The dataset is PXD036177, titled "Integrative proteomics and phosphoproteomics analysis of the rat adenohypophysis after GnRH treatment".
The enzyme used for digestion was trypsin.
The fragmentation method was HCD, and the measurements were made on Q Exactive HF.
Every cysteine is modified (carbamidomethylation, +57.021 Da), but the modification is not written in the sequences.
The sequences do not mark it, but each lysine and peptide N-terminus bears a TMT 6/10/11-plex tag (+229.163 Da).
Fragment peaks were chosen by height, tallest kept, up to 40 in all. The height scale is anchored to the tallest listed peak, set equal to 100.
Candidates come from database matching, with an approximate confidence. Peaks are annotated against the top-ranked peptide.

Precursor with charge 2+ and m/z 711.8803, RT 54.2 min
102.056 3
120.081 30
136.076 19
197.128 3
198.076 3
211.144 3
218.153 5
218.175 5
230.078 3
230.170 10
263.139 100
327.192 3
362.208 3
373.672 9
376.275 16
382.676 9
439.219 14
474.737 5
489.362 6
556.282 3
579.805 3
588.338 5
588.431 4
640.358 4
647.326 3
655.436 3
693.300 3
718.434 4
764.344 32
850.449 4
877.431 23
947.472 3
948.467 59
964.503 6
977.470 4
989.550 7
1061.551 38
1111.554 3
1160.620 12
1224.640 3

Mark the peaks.
263.139 [y2], 948.467 [b7], 1061.551 [b8], 764.344 [b5], 120.081 [Imm-F], 877.431 [b6], 1160.620 [b9], 230.170 [whole tag], 197.128 [internal VP], 362.208 [y3]

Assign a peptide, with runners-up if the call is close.
- DCTSALALVPF (very strong)

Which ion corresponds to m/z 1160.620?
m/z 1160.620 corresponds to b9, i.e. the first 9 residues (DCTSALALV), charge 1+.

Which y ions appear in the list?
y2 and y3.

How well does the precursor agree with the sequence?
The theoretical m/z is 711.8786, which gives an error of +2.3 ppm.